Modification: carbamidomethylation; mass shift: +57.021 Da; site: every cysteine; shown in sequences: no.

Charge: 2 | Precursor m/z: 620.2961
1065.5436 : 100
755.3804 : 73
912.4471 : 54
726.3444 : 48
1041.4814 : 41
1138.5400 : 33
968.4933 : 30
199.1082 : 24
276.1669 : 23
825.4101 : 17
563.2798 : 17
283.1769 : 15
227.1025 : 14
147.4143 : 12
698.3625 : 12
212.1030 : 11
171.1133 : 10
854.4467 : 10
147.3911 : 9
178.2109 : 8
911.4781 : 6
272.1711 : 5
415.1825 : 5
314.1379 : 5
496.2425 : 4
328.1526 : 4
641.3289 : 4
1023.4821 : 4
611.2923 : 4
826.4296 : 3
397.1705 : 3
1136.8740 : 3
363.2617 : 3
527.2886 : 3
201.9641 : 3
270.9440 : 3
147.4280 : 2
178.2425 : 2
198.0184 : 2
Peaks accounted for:
y6 563.28
y7 +Y 726.34
y8 +V 825.41
y9 +S 912.45
y10 +E 1041.48
y11 +P 1138.54
b2 +TP 199.11
b3 +E 328.15
b4 +S 415.18
y10-H2O 1023.48
b4-H2O 397.17
b5-H2O 496.24
a2 171.11
prec-H2O++ 611.29
PE internal 227.10
PES internal 314.14
Suggested sequence: TPESVYSNSGAK, 0.99
Modified residues: none | Formula: C52H82N14O21 | Error: -0.2 ppm | Matched intensity: 45% | Bonds covered: 6 of 11 | Precursor neutral mass: 1238.578 Da | Order not fixed by the main ion series: S7-K12

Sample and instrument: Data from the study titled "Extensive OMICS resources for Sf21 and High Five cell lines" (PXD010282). The study covers Spodoptera frugiperda and Trichoplusia ni. Conditions of this sample: strain: High Five; material: cells; extract: tryptic peptides, high pH reversed-phase prefractionated; method: MaxQuant Andromeda peak list, HCD FTMS. Cleaved with trypsin. Fragment peaks have been charge-reduced to 1+ wherever their charge could be determined.